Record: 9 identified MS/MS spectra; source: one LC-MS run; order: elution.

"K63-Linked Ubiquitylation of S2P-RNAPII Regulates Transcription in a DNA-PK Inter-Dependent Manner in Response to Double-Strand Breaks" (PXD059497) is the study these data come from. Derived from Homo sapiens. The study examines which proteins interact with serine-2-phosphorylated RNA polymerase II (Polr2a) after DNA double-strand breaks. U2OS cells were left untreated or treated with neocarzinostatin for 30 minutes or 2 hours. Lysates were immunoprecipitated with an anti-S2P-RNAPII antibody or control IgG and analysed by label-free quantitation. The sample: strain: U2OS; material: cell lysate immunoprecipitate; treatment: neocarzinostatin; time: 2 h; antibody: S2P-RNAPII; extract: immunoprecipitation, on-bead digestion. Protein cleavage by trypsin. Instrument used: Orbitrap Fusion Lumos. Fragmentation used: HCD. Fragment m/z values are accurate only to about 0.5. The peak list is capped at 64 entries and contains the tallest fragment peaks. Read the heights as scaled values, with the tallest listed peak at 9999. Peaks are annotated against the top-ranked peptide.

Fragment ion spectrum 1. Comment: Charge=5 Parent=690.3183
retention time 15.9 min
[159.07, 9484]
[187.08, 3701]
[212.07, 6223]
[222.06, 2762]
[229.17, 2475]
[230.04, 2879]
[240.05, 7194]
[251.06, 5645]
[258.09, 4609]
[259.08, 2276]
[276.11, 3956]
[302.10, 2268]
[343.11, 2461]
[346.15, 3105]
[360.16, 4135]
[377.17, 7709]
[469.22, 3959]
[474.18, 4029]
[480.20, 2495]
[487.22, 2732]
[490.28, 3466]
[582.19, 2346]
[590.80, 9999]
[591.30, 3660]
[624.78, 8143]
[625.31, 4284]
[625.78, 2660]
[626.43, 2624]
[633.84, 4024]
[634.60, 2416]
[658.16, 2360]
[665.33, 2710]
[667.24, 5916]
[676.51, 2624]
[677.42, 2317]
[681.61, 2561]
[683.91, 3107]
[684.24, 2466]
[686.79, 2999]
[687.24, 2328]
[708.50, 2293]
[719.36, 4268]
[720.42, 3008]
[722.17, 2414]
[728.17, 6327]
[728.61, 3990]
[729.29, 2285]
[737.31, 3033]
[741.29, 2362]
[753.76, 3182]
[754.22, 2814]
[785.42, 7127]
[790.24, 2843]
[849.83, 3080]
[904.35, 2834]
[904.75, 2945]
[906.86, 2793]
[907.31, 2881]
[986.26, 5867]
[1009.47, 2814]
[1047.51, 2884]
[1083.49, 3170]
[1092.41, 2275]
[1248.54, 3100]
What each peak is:
y2 276.11
y3 377.17
y4 490.28
y5 676.51
y6 790.24
y8 1047.51
y12^2 785.42
y14^2 907.31
y16^2 986.26
y18^3 728.17
y23^3 904.75
b2 258.09
b4 487.22
b6 737.31
b11^2 633.84
b2-H2O 240.05
b4-H2O 469.22
b11-H2O 1248.54
a2 230.04
b5-H2O or y9^2 582.19
parent-H2O^5 686.79
immonium W 159.07
Candidate: EKNDIHLDADDPNSADKHRNDC(+57.02)PNWITEK (0.99)
Cleavages seen: 13 of 28

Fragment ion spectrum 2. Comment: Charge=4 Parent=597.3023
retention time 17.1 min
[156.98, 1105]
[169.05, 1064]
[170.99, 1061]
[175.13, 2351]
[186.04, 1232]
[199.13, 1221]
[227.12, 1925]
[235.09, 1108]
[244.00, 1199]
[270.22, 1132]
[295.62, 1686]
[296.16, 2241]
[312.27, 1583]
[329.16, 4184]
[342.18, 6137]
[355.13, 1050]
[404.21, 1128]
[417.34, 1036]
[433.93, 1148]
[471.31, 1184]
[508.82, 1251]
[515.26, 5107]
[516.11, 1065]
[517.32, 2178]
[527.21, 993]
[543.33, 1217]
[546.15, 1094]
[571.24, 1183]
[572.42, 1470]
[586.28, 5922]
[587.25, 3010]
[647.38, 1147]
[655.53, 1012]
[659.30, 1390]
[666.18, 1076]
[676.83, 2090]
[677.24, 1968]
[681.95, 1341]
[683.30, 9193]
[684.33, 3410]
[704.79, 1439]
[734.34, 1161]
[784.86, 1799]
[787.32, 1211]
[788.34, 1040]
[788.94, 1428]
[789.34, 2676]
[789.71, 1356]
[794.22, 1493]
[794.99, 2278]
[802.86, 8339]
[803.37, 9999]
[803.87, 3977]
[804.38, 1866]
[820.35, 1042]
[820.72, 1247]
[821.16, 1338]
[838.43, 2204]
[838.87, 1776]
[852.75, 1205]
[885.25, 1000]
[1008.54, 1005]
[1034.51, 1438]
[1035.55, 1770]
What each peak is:
y1 175.13
y3 329.16
y5 515.26
y6 586.28
y7 683.30
y7^2 342.18
y10 1008.54
y13^2 676.83
y14^2 734.34
y15^2 784.86
y16^2 820.72
y17^2 885.25
b3 471.31
b8 1034.51
b13^2 803.37
b14^2 852.75
y5 M+1 516.11
y6 M+1 587.25
y7 M+1 684.33
Candidate: RKWFEATDSRTPEVPAGEGPR (0.99)
Cleavages seen: 13 of 20

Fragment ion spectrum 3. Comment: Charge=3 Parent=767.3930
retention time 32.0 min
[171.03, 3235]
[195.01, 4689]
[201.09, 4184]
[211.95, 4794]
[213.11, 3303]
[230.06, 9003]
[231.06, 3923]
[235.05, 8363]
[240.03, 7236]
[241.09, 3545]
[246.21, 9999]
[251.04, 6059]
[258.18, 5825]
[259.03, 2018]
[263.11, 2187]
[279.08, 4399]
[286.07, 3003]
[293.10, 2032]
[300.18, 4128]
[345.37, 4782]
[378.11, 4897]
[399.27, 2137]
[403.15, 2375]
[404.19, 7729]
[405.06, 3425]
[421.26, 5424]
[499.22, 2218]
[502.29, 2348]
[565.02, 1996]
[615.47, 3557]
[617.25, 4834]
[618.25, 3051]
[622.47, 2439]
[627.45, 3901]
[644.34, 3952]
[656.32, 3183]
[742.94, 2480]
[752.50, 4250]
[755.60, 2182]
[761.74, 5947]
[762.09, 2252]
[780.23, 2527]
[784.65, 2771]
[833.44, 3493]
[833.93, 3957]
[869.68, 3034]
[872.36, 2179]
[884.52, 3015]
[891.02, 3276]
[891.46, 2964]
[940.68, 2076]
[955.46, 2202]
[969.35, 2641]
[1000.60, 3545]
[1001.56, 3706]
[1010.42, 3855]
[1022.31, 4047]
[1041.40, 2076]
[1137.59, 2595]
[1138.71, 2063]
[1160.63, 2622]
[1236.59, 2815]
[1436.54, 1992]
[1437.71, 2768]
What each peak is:
y2 246.21
y3 345.37
y9 1000.60
y10^2 565.02
y15^2 833.93
y16^2 891.02
y17^2 940.68
y18^2 1022.31
b2 258.18
b3 421.26
y14-H2O^2 742.94
b3-H2O 403.15
b3-NH3 404.19
b4-H2O 502.29
y17^3 or y6-NH3 627.45
y6 or y12^2 644.34
parent-H2O^3 761.74
Candidate: QEYVDYSESAKKEVVAEVVK (0.99)
Cleavages seen: 8 of 19

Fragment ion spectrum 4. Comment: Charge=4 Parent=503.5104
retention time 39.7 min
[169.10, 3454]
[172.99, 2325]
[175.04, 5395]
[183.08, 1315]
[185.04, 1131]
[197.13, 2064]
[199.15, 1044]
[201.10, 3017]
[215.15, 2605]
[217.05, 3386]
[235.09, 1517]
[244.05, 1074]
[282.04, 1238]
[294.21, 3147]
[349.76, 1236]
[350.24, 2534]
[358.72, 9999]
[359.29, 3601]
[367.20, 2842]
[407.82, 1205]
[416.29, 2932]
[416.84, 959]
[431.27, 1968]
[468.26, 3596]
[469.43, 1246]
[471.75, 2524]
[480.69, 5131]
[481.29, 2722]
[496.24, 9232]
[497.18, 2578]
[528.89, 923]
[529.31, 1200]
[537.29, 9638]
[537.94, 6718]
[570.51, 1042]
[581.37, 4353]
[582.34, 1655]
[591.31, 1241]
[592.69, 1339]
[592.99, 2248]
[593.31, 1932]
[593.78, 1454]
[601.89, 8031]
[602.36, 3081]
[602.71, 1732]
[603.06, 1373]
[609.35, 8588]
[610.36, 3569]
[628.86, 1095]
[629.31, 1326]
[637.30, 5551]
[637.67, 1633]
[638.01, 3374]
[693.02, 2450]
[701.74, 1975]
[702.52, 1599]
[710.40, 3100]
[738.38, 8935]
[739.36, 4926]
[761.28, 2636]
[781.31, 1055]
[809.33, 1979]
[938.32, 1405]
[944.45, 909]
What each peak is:
y1 175.04
y3 431.27
y4^2 294.21
y6^2 416.29
y8^2 537.29
y9^2 601.89
y10^2 637.30
y11^2 701.74
b3 367.20
b4 496.24
b5 609.35
b6 738.38
b7 809.33
a2 183.08
y8^3 or y5^2 358.72
y11^3 or a4 468.26
b4 M+1 497.18
b5 M+1 610.36
b6 M+1 739.36
Candidate: (-17.03)-QVRELEAELEDERKQR (0.99)
Cleavages seen: 10 of 15

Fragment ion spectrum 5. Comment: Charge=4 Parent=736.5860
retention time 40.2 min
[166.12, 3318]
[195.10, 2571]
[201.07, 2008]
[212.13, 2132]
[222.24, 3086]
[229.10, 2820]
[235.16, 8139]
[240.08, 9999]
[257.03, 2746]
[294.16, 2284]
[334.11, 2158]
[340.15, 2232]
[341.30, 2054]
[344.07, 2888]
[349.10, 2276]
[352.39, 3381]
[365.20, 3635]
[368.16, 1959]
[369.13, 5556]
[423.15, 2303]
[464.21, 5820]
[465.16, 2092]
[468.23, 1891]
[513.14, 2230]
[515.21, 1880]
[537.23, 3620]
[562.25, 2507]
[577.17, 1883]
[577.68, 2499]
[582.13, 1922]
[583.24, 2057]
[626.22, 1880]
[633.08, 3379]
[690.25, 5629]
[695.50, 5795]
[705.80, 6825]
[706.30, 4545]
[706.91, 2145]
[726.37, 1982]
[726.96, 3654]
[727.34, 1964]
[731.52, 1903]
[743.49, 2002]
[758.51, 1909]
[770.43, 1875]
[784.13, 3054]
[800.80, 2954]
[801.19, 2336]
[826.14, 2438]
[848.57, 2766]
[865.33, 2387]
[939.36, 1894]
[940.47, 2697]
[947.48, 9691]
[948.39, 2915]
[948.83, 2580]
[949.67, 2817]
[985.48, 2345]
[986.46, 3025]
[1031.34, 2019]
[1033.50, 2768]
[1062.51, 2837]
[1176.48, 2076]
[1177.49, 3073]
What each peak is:
y2 294.16
y3 365.20
y5 537.23
y9 947.48
y10 1062.51
y11 1176.48
y13^2 705.80
b2 257.03
b3-H2O 368.16
b4-NH3 468.23
b8-NH3 940.47
b12-H2O^2 758.51
a2 229.10
b3-NH3 or y7^2 369.13
b8-H2O or y24^3 939.36
y9 M+1 948.39
Candidate: QQEVETELKM(+15.99)WDPHNDPNAQGDAFK (0.85); alternatively something else (0.15)
Cleavages seen: 8 of 24

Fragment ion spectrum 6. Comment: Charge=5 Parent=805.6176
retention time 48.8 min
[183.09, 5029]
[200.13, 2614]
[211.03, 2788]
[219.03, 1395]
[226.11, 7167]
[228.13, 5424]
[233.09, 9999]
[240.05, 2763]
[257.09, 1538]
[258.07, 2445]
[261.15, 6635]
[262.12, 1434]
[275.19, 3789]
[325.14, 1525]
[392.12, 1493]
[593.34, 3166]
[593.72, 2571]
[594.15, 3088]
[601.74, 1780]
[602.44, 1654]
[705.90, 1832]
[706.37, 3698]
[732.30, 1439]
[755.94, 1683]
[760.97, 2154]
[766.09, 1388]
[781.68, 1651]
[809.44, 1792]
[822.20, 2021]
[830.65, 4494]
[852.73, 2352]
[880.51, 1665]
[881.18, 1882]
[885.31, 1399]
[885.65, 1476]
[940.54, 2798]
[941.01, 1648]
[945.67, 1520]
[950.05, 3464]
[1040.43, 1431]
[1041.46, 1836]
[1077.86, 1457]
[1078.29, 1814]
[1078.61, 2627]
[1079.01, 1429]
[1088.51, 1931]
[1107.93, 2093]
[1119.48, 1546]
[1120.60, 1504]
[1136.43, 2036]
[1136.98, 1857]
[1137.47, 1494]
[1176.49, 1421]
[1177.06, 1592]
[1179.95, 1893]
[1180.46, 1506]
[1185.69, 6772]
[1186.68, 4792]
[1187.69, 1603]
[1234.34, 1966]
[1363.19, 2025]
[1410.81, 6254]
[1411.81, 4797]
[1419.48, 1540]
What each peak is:
y2 275.19
y5 602.44
y7 830.65
y9 1088.51
y10 1185.69
y10^2 593.34
y12 1410.81
y12^2 705.90
y20^2 1176.49
y21^3 822.20
y23^2 1363.19
y24^2 1419.48
y30^3 1179.95
b2 228.13
b3 325.14
b6 706.37
a2 200.13
y10 M+1 1186.68
y12 M+1 1411.81
Candidate: INPYMSSPC(+57.02)HIEMILTEKEQIVPKPEEEVAQKKK (0.99)
Cleavages seen: 14 of 33

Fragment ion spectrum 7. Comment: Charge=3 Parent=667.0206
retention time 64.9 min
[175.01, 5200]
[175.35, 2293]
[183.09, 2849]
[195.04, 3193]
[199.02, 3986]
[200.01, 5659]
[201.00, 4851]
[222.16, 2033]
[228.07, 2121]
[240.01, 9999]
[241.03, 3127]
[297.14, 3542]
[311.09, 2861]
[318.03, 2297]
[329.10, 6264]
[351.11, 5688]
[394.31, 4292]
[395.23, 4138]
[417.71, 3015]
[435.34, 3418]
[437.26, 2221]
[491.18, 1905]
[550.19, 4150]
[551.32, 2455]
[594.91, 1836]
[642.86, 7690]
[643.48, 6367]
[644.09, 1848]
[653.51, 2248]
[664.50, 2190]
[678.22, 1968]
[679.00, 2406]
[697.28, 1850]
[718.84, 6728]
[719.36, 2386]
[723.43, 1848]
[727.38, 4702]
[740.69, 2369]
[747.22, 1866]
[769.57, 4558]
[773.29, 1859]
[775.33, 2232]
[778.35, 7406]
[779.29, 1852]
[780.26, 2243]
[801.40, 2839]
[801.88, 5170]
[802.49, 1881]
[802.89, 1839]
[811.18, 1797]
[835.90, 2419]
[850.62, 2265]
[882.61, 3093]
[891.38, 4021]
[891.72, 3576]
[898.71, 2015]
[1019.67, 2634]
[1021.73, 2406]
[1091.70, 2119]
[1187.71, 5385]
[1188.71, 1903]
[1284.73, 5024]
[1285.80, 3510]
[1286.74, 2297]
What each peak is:
y1 175.01
y3 435.34
y4 550.19
y6 778.35
y7 891.38
y8 1019.67
y10 1187.71
y11 1284.73
y11^2 642.86
y14^2 835.90
b3 329.10
b9^2 491.18
b3-H2O 311.09
b6-H2O 697.28
y6 M+1 779.29
y10 M+1 1188.71
y11 M+1 1285.80
Candidate: EKAQEEPPAKLLDDLFR (0.99)
Cleavages seen: 9 of 16

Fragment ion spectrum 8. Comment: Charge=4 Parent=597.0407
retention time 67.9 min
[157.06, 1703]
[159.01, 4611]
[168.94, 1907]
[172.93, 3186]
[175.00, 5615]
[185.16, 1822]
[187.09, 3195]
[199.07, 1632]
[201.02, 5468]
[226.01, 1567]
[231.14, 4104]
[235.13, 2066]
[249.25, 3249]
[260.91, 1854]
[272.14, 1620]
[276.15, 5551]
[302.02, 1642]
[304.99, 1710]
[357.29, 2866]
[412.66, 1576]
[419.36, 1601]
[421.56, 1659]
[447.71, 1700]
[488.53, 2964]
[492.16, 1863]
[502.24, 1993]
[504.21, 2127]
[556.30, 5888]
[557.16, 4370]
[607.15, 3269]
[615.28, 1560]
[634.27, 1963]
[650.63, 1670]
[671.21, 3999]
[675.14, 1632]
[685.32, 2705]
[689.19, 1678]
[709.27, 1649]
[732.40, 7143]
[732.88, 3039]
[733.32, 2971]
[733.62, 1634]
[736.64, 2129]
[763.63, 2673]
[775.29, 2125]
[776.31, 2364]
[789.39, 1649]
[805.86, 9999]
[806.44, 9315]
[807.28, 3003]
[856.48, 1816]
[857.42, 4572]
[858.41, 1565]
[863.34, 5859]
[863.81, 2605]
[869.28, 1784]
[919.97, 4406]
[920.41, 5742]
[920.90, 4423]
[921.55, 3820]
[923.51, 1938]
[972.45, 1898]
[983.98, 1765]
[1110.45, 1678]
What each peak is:
y1 175.00
y3^2 235.13
y4 556.30
y5 671.21
y6 857.42
y7 972.45
y11^2 732.40
y12^2 805.86
y13^2 863.34
y14^2 920.41
y15^2 983.98
b3 272.14
b7 775.29
y1-H2O 157.06
immonium W 159.01
y6 M+1 858.41
Candidate: AAEFKIDFPTRHDWDSFFR (0.99)
Cleavages seen: 12 of 18

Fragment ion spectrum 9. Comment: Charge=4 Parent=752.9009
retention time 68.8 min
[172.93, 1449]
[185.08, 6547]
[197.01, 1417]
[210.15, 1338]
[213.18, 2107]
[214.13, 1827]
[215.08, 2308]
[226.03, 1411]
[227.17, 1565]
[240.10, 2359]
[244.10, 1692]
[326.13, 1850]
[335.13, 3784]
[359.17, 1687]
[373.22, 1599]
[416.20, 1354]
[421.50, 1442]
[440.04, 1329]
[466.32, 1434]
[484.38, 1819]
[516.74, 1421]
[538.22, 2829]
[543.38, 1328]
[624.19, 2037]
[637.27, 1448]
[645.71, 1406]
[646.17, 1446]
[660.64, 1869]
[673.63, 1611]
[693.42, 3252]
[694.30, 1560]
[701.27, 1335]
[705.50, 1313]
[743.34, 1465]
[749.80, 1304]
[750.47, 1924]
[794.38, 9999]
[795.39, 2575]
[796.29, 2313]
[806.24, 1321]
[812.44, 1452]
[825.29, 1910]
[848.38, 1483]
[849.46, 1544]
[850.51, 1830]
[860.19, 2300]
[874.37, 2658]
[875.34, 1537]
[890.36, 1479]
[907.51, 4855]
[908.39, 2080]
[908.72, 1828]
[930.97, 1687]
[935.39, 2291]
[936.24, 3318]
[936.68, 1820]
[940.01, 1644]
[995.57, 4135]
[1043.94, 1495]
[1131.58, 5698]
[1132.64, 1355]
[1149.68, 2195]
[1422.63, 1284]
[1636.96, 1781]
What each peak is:
y3 335.13
y6 693.42
y7 794.38
y8 907.51
y10 1149.68
y16^2 940.01
b2 213.18
b5 538.22
b6 701.27
b7 848.38
b8 935.39
b9^2 516.74
b10 1131.58
b15^2 874.37
b22^3 849.46
a2 185.08
a4 373.22
y6 M+1 694.30
y7 M+1 795.39
y8 M+1 908.39
Candidate: VIGMHYFSPVDKMQLLEIITTEKTSK (0.99)
Cleavages seen: 14 of 25